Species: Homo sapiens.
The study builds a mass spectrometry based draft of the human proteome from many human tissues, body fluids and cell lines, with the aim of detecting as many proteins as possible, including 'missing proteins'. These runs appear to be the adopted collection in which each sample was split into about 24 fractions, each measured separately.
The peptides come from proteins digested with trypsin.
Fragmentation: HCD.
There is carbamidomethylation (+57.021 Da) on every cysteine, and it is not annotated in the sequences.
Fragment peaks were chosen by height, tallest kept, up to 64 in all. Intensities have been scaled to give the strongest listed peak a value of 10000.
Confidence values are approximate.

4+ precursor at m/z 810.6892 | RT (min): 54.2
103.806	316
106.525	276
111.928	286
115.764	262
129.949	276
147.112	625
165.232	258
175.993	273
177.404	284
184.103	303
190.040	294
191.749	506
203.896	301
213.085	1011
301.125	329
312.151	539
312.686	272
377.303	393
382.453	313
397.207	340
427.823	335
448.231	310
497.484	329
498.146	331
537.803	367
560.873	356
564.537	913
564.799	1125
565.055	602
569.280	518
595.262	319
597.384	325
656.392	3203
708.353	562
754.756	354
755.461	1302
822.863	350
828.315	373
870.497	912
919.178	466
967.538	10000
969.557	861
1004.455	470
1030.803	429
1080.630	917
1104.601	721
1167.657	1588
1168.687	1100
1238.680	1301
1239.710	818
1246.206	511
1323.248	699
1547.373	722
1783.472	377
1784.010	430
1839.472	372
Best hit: RRSNEVLRGAIETYQEVASLPDVPADLLK
Confidence: 90%
Other contenders: none in contention
Modifications: none
Theoretical neutral mass: 3238.7310 Da
Precursor error: -1.0 ppm
Explained intensity: 52%
Cleavages seen: 8 of 28
Protein match: Aspartyl/asparaginyl beta-hydroxylase (ASPH, Q12797)
Protein positions: 392-420
Organism: Homo sapiens
Order not shown by the fragments: R1-V17, P24-L28
Annotation: [(147.112, "y1 +K"), (656.392, "y6"), (755.461, "y7 +V"), (870.497, "y8 +D"), (967.538, "y9 +P"), (1080.630, "y10 +L"), (1167.657, "y11 +S"), (1238.680, "y12 +A"), (213.085, "int. PD"), (312.151, "int. PDV"), (397.207, "int. PADL")]